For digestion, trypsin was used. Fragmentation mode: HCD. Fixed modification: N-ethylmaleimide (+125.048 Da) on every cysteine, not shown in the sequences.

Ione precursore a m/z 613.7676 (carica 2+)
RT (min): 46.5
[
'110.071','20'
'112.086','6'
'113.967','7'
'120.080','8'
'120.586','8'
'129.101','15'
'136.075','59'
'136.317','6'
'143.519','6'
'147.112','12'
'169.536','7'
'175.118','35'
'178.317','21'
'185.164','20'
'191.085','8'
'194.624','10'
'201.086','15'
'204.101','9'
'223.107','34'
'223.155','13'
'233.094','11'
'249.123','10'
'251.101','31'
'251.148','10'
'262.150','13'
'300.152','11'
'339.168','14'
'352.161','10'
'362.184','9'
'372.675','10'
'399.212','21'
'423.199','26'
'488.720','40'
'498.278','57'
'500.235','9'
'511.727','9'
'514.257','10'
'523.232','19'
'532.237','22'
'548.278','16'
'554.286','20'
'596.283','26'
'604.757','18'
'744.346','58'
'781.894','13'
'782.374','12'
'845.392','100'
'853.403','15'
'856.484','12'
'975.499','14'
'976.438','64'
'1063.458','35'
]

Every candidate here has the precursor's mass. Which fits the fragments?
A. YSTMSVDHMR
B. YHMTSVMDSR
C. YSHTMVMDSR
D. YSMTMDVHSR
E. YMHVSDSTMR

Answer: D

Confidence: 99%
Peak labels: imm H (110.071); imm R-NH3 (112.086); imm Y (136.075); y1 (175.118); a2 (223.107); b2-H2O (233.094); b2 (251.101); y2 (262.150); internal-DVH (352.161); y6^2+ (372.675); y3 (399.212); y7^2+ (423.199); y8^2+ (488.720); y4 (498.278); y9-H2O^2+ (523.232); y9^2+ (532.237); y5-NH3 (596.283); parent-H2O^2+ (604.757); y6 (744.346); y7 (845.392); y8 (976.438); y9 (1063.458)